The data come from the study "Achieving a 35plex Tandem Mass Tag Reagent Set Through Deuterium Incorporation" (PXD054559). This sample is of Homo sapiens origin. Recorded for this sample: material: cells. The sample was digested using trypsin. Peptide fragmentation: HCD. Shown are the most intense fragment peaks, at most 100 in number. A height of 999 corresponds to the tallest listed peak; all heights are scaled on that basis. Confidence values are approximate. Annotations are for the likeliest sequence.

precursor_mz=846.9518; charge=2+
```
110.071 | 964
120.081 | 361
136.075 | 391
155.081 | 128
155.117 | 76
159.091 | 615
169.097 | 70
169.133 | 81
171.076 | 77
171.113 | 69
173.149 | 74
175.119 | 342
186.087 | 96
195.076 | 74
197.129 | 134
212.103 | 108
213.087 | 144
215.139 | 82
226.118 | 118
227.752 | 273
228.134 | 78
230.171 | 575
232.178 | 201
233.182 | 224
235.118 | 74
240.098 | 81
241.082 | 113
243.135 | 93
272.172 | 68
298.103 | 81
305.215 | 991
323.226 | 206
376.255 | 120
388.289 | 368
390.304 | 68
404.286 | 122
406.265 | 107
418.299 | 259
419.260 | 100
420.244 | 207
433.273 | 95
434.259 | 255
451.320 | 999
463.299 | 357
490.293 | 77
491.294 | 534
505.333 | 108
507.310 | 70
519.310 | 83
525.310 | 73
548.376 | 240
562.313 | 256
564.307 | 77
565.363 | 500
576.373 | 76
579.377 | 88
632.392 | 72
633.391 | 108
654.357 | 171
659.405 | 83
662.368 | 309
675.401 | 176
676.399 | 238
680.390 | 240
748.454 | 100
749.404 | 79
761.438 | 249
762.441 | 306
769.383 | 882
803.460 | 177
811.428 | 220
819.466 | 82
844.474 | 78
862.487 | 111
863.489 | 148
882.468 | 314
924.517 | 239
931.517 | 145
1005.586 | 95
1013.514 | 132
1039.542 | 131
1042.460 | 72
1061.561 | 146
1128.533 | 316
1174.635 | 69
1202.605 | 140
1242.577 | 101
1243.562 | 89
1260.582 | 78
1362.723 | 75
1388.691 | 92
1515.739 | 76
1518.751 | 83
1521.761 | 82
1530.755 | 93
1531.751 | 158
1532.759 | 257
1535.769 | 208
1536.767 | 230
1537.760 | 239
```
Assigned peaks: imm Y at 136.075, imm W at 159.091, cleaved tag at 305.215, y1 at 451.320, a1 at 463.299, b1 at 491.294, y2 at 565.363, b2 at 654.357, y3 at 680.390, b3 at 769.383, y4 at 811.428, b4 at 882.468, y5 at 924.517, b5 at 1013.514, y6 at 1039.542, b6 at 1128.533, y7 at 1202.605, b7 at 1242.577
Peptide: [TMTpro]-WYDLMDNK[TMTpro] (high, 99%)
Elemental formula: C65[13C]14H119N13[15N]4O21S
Error: +3.1 ppm
Explained intensity: 37%
Source protein: Extended synaptotagmin-1 (ESYT1, Q9BSJ8)
Position in protein: 1092-1099
Taxon: Homo sapiens